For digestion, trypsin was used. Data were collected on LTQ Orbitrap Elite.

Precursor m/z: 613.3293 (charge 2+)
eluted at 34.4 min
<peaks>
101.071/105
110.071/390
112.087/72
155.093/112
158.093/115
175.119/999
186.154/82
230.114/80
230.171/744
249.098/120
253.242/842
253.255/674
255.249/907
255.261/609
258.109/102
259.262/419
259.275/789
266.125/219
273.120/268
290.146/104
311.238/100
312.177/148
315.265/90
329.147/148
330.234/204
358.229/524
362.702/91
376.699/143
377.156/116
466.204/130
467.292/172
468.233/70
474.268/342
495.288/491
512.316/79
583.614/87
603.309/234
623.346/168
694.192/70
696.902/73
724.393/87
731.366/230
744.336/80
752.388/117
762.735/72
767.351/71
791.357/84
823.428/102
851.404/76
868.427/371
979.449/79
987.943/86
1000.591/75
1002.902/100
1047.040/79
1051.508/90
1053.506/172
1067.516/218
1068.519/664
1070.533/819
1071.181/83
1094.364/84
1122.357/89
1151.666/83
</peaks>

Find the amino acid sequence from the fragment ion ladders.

The precursor at m/z 613.3293, charge 2+, has a neutral mass of 1224.644 Da.

y ions, from the C-terminus, starting at water plus a proton (19.018):
y1 175.119: +156.101 = R
y2 290.146: +115.027 = D
y4 474.268: +184.122 = a gap that could be A + L/I
y5 603.309: +129.041 = E
y6 731.366: +128.057 = Q
y7 868.427: +137.061 = H
From the last y ion up to MH+: 357.22 = Q with the terminal +229.16

b series, read from the N-terminus, starting from a proton (1.007):
b1 358.229: +357.222 = Q with the terminal +229.16
b2 495.288: +137.059 = H
b3 623.346: +128.058 = Q
b4 752.388: +129.042 = E
b5 823.428: +71.040 = A
Subtracting water and the last b ion from MH+: 384.21 = a stretch of undetermined residues

Joining the ladders at b 823.428 and y 290.146: 113.08 = L/I

Matched peptide: [TMT6plex]-QHQEAIDR. Calculated mass: 1224.641 Da. Telling L from I takes more than these masses.

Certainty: 99%
Fragment annotation:
y_1	175.119
cleaved tag	230.171
b_1	358.229
b_2	495.288
imm H	110.071
y_7	868.427
y_4	474.268
y_2-NH3	273.120
y_5	603.309
y_6	731.366
a_1	330.234
a_2	467.292
b_3	623.346
internal-QEA	329.147
b_4^2	376.699
internal-HQEA	466.204
b_4	752.388
y_1-NH3	158.093
imm Q	101.071
y_2	290.146
b_5	823.428
a_4	724.393
y_7-NH3	851.404
imm R-NH3	112.087